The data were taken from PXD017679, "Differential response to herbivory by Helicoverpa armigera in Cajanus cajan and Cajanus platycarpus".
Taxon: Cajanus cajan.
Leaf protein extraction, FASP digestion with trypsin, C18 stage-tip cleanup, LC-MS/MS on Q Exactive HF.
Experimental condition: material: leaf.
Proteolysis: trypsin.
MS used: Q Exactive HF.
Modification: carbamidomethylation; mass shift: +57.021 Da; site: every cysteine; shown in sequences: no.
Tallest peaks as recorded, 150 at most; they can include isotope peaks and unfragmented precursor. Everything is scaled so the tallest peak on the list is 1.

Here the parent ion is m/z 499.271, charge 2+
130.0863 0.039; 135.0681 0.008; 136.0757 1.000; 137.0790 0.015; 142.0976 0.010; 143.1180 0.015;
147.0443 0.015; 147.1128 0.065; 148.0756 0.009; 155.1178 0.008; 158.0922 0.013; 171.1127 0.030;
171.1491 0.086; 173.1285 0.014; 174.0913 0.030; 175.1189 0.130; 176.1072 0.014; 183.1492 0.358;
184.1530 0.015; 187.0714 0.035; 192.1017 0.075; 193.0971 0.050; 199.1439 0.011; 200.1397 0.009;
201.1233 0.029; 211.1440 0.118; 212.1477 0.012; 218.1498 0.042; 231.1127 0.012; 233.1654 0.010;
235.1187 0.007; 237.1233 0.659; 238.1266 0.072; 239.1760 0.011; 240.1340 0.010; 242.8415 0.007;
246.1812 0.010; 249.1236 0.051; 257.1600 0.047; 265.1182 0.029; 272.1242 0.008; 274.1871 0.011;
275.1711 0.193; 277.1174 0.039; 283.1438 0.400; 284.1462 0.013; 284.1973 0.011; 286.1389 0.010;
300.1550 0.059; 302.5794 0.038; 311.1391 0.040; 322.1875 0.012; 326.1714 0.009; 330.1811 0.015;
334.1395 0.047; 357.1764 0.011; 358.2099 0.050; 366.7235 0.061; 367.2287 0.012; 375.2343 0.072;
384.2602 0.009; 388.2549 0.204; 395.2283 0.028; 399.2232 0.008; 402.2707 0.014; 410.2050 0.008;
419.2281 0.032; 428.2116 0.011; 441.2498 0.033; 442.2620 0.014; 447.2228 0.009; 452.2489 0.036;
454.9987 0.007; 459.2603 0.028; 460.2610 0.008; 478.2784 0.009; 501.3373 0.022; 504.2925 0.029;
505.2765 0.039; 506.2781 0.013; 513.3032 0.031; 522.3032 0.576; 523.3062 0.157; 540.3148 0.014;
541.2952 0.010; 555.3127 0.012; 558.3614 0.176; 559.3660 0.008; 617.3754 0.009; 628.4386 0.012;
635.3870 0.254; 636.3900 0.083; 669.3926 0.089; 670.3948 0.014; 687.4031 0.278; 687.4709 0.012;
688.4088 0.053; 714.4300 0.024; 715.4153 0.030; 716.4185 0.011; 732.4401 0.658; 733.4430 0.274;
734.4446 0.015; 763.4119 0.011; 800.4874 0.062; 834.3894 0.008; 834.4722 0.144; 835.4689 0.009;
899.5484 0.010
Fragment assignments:
y1 147.1128
y2 218.1498
y3 275.1711
y4 388.2549
y5 501.3373
y6 558.3614
y7 687.4031
y8 834.4722
b2 311.1391
y1-17 130.0863
y2-18 200.1397
y2-17 201.1233
y3-18 257.1600
y7-18 669.3926
a2 283.1438
int. GIL 284.1973
int. EGI 300.1550
int. FEG 334.1395
int. FEGI 447.2228
immonium Y 136.0757
immonium Y M+1 137.0790
a2 M+1 284.1462
y6 M+1 559.3660
y7-18 M+1 670.3948
y7 M+1 688.4088
y8 M+1 835.4689
Best match: YFEGILGAK
Estimated probability: 99%
Backbone bonds with an ion: 8 of 8 | From protein: D-2-hydroxyglutarate dehydrogenase, mitochondrial (KK1_013216, A0A151TIM3) | Position in protein: 21-29 | Taxon: Cajanus cajan | Stretches of unproven order: none
Looks chimeric with: TYPIFTVR/2 at m/z 498.78, with y1 175.1189, b2 265.1182, y2 274.1871, y3 375.2343, y4 522.3032, y5 635.3870, y6 732.4401